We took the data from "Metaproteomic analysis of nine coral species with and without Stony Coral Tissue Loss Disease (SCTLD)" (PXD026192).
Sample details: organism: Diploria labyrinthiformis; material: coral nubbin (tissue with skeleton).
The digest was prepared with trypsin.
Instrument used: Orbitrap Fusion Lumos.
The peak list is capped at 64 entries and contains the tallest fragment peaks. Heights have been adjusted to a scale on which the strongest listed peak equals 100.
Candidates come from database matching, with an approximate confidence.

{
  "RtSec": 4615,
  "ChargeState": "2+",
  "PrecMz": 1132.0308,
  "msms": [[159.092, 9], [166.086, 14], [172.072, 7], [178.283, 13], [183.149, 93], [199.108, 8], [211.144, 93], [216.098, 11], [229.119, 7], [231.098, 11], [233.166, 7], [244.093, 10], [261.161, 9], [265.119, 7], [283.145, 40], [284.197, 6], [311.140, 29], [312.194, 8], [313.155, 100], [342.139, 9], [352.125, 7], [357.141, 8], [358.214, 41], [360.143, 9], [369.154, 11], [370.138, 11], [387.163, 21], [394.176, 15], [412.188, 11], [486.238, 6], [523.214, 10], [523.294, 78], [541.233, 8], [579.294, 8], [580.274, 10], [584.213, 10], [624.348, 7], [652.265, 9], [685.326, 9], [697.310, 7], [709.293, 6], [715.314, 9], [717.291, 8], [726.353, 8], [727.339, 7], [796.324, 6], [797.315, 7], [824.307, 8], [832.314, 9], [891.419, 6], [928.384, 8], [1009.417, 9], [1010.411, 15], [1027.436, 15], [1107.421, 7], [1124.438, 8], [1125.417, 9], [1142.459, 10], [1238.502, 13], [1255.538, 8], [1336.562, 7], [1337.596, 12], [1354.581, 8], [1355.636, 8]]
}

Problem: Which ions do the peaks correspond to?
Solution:
| m/z | ion |
|---|---|
| 166.086 | y1 +F |
| 313.155 | y2 +F |
| 523.294 | y4 +PI |
| 624.348 | y5 +T |
| 311.140 | b2 +FY |
| 412.188 | b3 +T |
| 541.233 | b4 +E |
| 1027.436 | b8 |
| 1142.459 | b9 +D |
| 1255.538 | b10 +L |
| 1354.581 | b11 +V |
| 891.419 | y8-H2O |
| 394.176 | b3-H2O |
| 523.214 | b4-H2O |
| 652.265 | b5-H2O |
| 709.293 | b6-H2O |
| 824.307 | b7-NH3 |
| 1009.417 | b8-H2O |
| 1124.438 | b9-H2O |
| 1125.417 | b9-NH3 |
| 1238.502 | b10-NH3 |
| 1336.562 | b11-H2O |
| 283.145 | a2 |
| 172.072 | internal GN |
| 183.149 | internal PI-CO |
| 199.108 | internal TP |
| 211.144 | internal PI |
| 216.098 | internal NT |
| 229.119 | internal DL |
| 231.098 | internal TE |
| 233.166 | internal IF-CO |
| 261.161 | internal IF |
| 265.119 | internal YT |
| 312.194 | internal TPI |
| 358.214 | internal PIF |
| 360.143 | internal TEE |
| 387.163 | internal GNNT |
| 159.092 | Imm-W |

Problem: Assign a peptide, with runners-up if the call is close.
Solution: FYTEEGNWDLVGNNTPIFF (almost certain)

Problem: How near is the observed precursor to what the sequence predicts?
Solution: The calculated m/z is 1132.0208, so the error is +8.9 ppm.

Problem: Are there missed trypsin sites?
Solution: It has none.

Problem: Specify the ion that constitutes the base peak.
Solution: m/z 313.155 is assigned as y2, that is, the last 2 residues (FF), charge 1+.

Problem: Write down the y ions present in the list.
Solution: y1, y2, y4 and y5.